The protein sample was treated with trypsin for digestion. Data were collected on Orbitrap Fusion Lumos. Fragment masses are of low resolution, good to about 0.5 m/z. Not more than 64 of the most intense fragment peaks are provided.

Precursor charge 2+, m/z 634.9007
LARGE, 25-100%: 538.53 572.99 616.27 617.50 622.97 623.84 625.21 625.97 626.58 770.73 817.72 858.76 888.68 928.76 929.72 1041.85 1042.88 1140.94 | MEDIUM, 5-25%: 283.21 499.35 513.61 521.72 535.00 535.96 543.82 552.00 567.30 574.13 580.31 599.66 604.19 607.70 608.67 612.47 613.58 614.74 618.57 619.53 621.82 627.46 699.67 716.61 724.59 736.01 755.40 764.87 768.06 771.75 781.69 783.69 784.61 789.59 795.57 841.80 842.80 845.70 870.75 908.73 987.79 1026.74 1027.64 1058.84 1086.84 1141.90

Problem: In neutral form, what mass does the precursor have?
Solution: Subtract 1.00728 from the m/z and multiply the result by 2: 1267.787 Da.

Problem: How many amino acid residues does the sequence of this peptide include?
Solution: 13 residues in total.

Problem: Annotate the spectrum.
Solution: {"513.61": "y5", "521.72": "y11^2", "612.47": "y6", "699.67": "y7", "770.73": "y8", "771.75": "y8 M+1", "841.80": "y9", "842.80": "y9 M+1", "928.76": "y10", "929.72": "y10 M+1", "1041.85": "y11", "1042.88": "y11 M+1", "1140.94": "y12", "1141.90": "y12 M+1"}

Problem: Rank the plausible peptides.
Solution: {"KVISAASVIVGPK": 0.99}

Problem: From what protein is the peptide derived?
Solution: NAD(P)-binding domain-containing protein (SELMODRAFT_175261, D8RXV5), residues 175 to 187; number of other genes with the same peptide: 1.

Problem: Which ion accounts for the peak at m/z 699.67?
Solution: That's y7 at m/z 699.67, in other words the last 7 residues (SVIVGPK), charge 1+.